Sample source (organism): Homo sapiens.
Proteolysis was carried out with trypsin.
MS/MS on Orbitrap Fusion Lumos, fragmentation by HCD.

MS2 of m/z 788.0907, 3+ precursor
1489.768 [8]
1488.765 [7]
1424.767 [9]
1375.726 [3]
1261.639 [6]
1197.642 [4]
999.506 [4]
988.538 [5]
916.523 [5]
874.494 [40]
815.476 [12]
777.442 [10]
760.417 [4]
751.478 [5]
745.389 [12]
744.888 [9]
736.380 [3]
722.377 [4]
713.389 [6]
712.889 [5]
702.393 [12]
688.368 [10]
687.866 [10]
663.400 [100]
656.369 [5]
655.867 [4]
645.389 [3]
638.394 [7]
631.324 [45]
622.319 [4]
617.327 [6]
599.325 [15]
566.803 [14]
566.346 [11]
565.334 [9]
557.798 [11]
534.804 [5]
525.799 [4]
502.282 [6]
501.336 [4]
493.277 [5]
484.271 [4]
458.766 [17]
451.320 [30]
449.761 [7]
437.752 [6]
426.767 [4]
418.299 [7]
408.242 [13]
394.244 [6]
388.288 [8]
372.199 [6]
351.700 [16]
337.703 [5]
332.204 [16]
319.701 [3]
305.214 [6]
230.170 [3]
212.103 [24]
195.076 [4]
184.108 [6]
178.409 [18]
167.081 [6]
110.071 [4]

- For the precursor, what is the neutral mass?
  Result 2361.250 Da; calc: (m/z − 1.00728) × 3.

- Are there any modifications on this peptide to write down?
  Yes (a TMTpro tag on the N-terminus, oxidation on M2 and a TMTpro tag on K15).

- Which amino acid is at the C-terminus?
  Lysine (K)

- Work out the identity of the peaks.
  immonium H: 110.071
NP-28 internal: 184.108
NP internal: 212.103
cleaved tag: 305.214
y3^2+: 332.204
b3^2+: 351.700
b4^2+: 408.242
b1: 418.299
y5^2+: 437.752
b5-18^2+: 449.761
y1: 451.320
b5^2+: 458.766
b6-18^2+: 493.277
b2-64: 501.336
b6^2+: 502.282
b7-18^2+: 557.798
b2: 565.334
y2: 566.346
b7^2+: 566.803
b8-18^2+: 622.319
b8^2+: 631.324
b3-64: 638.394
y3-18: 645.389
y3: 663.400
b9^2+: 687.866
b9^2+ isotope: 688.368
b3: 702.393
b10-17^2+: 736.380
b10^2+: 744.888
b10^2+ isotope: 745.389
b4-64: 751.478
y4-17: 760.417
y4: 777.442
b4: 815.476
y5: 874.494
b5: 916.523
y6: 988.538
b8-64: 1197.642
b8: 1261.639
b10-64: 1424.767
b10: 1488.765
b10 isotope: 1489.768

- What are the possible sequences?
  (+304.21)-LM(+15.99)HLTSEELNPNPDK(+304.21)
Match confidence: firm

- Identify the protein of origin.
  NudC domain-containing protein 1 (NUDCD1, Q96RS6), residues 383 to 397.